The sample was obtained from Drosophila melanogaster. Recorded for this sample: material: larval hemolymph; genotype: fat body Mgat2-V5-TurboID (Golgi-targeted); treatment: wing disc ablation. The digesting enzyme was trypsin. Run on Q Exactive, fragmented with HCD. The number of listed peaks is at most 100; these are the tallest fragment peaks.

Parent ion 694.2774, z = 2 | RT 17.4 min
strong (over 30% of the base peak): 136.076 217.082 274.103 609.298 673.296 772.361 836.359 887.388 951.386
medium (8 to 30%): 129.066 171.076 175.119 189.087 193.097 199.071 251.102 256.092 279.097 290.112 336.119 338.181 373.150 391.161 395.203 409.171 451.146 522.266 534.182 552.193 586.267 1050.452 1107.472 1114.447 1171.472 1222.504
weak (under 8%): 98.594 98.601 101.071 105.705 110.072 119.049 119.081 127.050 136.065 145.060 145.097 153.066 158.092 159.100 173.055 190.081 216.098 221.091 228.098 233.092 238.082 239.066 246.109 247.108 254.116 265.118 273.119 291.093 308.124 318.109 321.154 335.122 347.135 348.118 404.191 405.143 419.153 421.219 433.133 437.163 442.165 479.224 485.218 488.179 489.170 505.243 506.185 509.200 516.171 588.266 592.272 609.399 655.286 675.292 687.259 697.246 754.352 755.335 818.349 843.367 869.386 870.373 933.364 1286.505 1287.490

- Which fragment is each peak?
  y1 +R 175.12; y2 +Y 338.18; y3 +M(ox) 485.22; y4 +T 586.27; y5 +S 673.30; y6 +Y 836.36; y7 +D 951.39; y8 +Y 1114.45; y9 +G 1171.47; y10 +N(deam) 1286.51; b2 +TN(deam) 217.08; b3 +G 274.10; b4 +Y 437.16; b5 +D 552.19; y1-NH3 158.09; y2-NH3 321.15; y3-CH4SO 421.22; y4-CH4SO 522.27; y5-CH4SO 609.30; y5-H2O 655.29; y6-CH4SO 772.36; y6-H2O 818.35; y7-CH4SO 887.39; y8-CH4SO 1050.45; y9-CH4SO 1107.47; y10-CH4SO 1222.50; b2-H2O 199.07; b3-H2O 256.09; b4-H2O 419.15; b5-H2O 534.18; b6-H2O 697.25; a2 189.09; a3 246.11; a4 409.17; int. N(deam)G-CO 145.06; int. N(deam)G 173.06; int. GY-CO 193.10; int. GY 221.09; int. YS-H2O 233.09; int. YS 251.10; int. YD 279.10; int. N(deam)GY 336.12; int. N(deam)GYD 451.15; Imm-Y 136.08

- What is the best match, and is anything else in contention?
  TN(deam)GYDYSTM(ox)YR [firm, 99%]

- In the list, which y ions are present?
  y1, y2, y3, y4, y5, y6, y7, y8, y9 and y10.

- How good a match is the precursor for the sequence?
  Since the calculated m/z is 694.2772, the error works out to +0.3 ppm.